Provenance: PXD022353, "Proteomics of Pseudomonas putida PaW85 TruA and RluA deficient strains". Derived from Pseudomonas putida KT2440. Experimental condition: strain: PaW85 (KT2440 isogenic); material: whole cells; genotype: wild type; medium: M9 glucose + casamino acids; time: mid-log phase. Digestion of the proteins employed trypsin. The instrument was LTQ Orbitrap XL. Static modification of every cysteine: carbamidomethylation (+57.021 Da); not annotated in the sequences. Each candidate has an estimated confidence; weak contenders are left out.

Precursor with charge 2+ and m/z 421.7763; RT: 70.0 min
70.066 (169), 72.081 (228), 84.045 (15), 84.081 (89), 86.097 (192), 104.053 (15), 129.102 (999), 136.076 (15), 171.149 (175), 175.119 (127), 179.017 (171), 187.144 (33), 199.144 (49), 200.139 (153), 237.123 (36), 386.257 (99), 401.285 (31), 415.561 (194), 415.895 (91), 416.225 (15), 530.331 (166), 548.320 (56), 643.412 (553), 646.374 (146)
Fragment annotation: 84.045 [immonium E-H2O] | 84.081 [immonium K-NH3] | 86.097 [immonium L/I] | 175.119 [y1+] | 200.139 [b2+] | 386.257 [y6++] | 401.285 [y3+] | 530.331 [y4+] | 643.412 [y5+]
Best hit: AKLEIIR, probability 90%
Modifications: none
Precursor error: -0.6 ppm
Matched intensity: 37%
Residues the ladder does not order: none